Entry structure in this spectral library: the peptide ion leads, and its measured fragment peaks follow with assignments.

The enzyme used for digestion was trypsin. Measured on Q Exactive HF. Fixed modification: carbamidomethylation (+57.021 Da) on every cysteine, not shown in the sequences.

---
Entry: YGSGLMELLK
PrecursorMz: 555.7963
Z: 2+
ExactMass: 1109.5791
peakList:
  84.045: 7  # imm E-H2O
  84.081: 15  # imm K-NH3
  86.097: 80  # imm L/I
  87.056: 4
  88.040: 9
  102.055: 7  # imm E
  104.053: 5  # imm M
  110.071: 10
  119.049: 5
  120.081: 31
  129.102: 16  # y1-H2O
  130.086: 11  # y1-NH3
  136.076: 100  # imm Y
  147.113: 20  # y1
  148.076: 6
  155.117: 6
  157.133: 5
  175.119: 5
  183.112: 11
  185.128: 4
  193.097: 11  # a2
  200.139: 30
  201.123: 6
  211.107: 4
  215.139: 4  # internal EL-CO
  221.091: 17  # b2
  228.134: 6
  243.133: 6  # internal EL
  260.197: 6  # y2
  261.090: 5  # internal ME
  294.180: 10
  314.171: 4
  373.280: 6  # y3
  374.173: 5  # internal LME
  441.248: 6
  570.290: 4
  633.365: 6  # y5
  754.421: 4
  890.498: 4  # y8
  947.522: 7  # y9
Confidence: 99%

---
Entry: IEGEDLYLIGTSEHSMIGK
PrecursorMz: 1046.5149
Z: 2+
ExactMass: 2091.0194
peakList:
  175.118: 24
  204.134: 51  # y2
  215.138: 49  # a2
  243.134: 80  # b2
  277.153: 39  # internal LY
  298.102: 26
  300.152: 31  # b3
  302.098: 46  # internal GED
  317.219: 30  # y3
  392.181: 42  # internal DLY
  413.129: 54
  415.182: 27  # internal GEDL
  431.139: 45  # internal EGED
  498.218: 26
  499.205: 30
  526.213: 55  # b5-H2O
  535.292: 49  # y5
  544.224: 61  # b5
  599.236: 31
  612.290: 34
  629.315: 25
  662.264: 31
  672.349: 57  # y6
  689.273: 29
  707.282: 33
  730.277: 42
  802.360: 25  # b7-H2O
  820.371: 35  # b7
  825.356: 33
  843.365: 73
  888.423: 35  # y8
  956.446: 53
  989.469: 31  # y9
  1028.481: 37  # y10-H2O
  1069.532: 27
  1159.574: 100  # y11
  1272.662: 62  # y12
  1435.724: 47  # y13
  1490.746: 26
  1491.741: 34
Confidence: 99%

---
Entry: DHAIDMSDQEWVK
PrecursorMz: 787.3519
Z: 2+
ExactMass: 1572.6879
peakList:
  110.071: 13  # imm H
  120.081: 31
  129.102: 22  # y1-H2O
  130.086: 12  # y1-NH3
  147.112: 29  # y1
  159.091: 26  # imm W
  173.092: 11
  175.119: 33
  185.165: 70
  213.159: 49
  225.098: 18  # a2
  230.077: 17
  236.066: 14
  246.181: 11  # y2
  253.093: 100  # b2
  276.166: 24
  302.146: 26
  305.181: 13
  306.118: 13  # b3-H2O
  324.130: 68  # b3
  343.160: 31
  345.140: 15
  356.163: 24
  361.197: 28
  414.196: 42
  420.209: 17
  427.216: 16
  432.261: 13  # y3
  469.251: 11
  527.279: 12
  528.286: 13
  586.227: 17
  731.392: 72
  769.401: 14
  919.451: 15
  1001.497: 13
  1002.499: 17
  1115.583: 12
  1137.491: 11  # y9
  1142.439: 11  # b10
Confidence: 99%

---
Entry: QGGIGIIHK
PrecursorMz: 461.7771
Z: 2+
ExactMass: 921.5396
peakList:
  70.066: 18
  72.081: 62
  74.061: 6
  84.045: 19  # imm Q-NH3
  84.081: 28  # imm K-NH3
  86.097: 100  # imm L/I
  101.071: 17  # a1
  110.071: 62  # imm H
  120.081: 21
  129.102: 29  # y1-H2O
  130.086: 20  # y1-NH3
  136.076: 16
  141.066: 9
  143.118: 36  # internal GI-CO
  147.113: 28  # y1
  156.077: 11
  158.092: 6  # a2
  159.076: 7
  168.076: 6  # b2-H2O
  169.061: 9  # b2-NH3
  171.113: 8  # internal GI
  175.119: 12
  186.087: 7  # b2
  243.110: 5  # b3
  251.150: 17  # internal IH
  266.161: 23  # y2-H2O
  284.171: 36  # y2
  311.171: 27
  339.166: 8  # b4-NH3
  359.029: 7
  395.203: 10  # b5-H2O
  396.187: 13  # b5-NH3
  397.256: 12  # y3
  421.256: 7  # internal GIIH
  449.251: 5
  452.772: 12  # p-H2O²⁺
  480.291: 6
  508.287: 17  # b6-H2O
  567.361: 27  # y5
  621.371: 9  # b7-H2O
Confidence: 99%

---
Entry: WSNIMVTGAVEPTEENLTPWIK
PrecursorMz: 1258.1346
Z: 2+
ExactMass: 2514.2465
peakList:
  200.139: 15  # internal NI-CO
  202.082: 11  # internal SN
  227.103: 9  # internal EP
  228.134: 17  # internal NI
  260.198: 14  # y2
  274.118: 13  # b2
  284.139: 29  # internal PW
  315.166: 26  # internal SNI
  359.173: 10  # internal NIM
  370.154: 18  # b3-H2O
  388.161: 32  # b3
  397.222: 9  # internal PWI
  446.205: 11  # internal SNIM
  457.192: 11  # internal EPTE
  458.225: 9  # internal ENLT
  473.252: 23  # a4
  501.249: 22  # b4
  539.266: 9
  543.329: 100  # y4
  571.236: 12  # internal PTEEN
  622.287: 10
  632.280: 10  # b5
  644.379: 22  # y5
  684.317: 13  # internal PTEENL
  686.329: 11
  731.347: 8  # b6
  767.356: 14
  785.364: 16
  871.497: 9  # y7
  888.457: 14
  1025.506: 11
  1027.526: 16
  1327.685: 38  # y11
  1456.737: 15  # y12
  1555.782: 10  # y13
  1683.862: 20  # y15
  1684.830: 13
  1784.916: 25  # y16
  1785.886: 15
  1884.949: 9
Confidence: 99%